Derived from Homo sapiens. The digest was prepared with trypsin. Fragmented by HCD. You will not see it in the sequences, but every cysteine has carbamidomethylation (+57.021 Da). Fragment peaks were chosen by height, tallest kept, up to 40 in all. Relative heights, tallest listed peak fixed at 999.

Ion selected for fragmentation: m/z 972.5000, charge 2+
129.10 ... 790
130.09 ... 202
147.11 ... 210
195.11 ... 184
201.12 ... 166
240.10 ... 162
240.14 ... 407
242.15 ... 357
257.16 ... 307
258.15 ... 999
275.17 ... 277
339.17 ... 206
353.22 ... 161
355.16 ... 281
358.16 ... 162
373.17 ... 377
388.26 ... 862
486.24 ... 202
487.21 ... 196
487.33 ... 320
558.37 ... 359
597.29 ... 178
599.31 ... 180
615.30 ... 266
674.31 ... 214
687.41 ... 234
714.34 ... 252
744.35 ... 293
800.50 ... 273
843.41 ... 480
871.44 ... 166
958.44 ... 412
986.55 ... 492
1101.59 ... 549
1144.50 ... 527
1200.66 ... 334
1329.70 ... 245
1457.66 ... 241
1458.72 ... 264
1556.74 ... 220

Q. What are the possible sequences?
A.
1. KEDLQ(deam)EVDGEIEAVLQK - confident, 99%

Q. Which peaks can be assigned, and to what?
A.
129.10	y1-18
130.09	y1-17
147.11	y1
240.14	b2-18
242.15	int(LQ)
257.16	y2-18
258.15	b2
275.17	y2
355.16	b3-18
358.16	int(EDL)
373.17	b3
388.26	y3
487.21	int(EDLQ(deam))
487.33	y4
558.37	y5
597.29	b5-18
615.30	b5
687.41	y6
744.35	b6
800.50	y7
843.41	b7
958.44	b8
986.55	y9
1101.59	y10
1144.50	b10
1200.66	y11
1329.70	y12
1457.66	b13
1458.72	y13
1556.74	b14